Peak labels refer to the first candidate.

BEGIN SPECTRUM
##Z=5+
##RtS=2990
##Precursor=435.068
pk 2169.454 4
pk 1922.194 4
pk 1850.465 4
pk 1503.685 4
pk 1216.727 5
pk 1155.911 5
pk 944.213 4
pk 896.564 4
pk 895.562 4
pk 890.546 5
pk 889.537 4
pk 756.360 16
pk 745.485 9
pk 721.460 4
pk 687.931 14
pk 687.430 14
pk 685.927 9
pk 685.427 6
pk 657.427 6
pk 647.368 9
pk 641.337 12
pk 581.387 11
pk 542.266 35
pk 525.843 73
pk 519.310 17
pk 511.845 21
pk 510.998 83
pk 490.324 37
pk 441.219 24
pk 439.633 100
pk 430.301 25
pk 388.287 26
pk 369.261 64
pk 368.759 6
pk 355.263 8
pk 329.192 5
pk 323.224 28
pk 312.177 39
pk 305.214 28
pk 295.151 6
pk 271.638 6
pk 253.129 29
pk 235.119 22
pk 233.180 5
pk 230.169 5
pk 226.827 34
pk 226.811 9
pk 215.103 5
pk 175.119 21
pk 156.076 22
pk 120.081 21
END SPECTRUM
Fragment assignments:
120.081 imm(F)
175.119 y1
215.103 int(VD)
271.638 y4²⁺
295.151 y2-NH3
305.214 cleaved tag
312.177 y2
369.261 b1²⁺
439.633 b3³⁺
441.219 y3
510.998 b5³⁺
542.266 y4
641.337 y5
756.360 y6
Sequences that fit:
1. [TMTpro]-K[TMTpro]FK[TMTpro]VDVTEHR (prob. 99%)
Mods: a TMTpro tag on the N-terminus, a TMTpro tag on K1 and a TMTpro tag on K3
Chemical formula: C80[13C]21H166N20[15N]6O25
Calculated mass: 2170.3044 Da
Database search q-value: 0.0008
From protein: Putative methylmalonyl-CoA decarboxylase, gamma-subunit (Bd3862, Q6MGR2)
Location: 11-20
Protein's organism: Bdellovibrio bacteriovorus
Residues whose order the peaks leave open: F2-K3

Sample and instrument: The specimen is from Bdellovibrio bacteriovorus HD100. Sample details: strain: HD100 and K-12 MG1655; material: cell pellet; genotype: wild type; medium: Ca/HEPES buffer. Digest: trypsin. Acquisition was done on Orbitrap Fusion Lumos.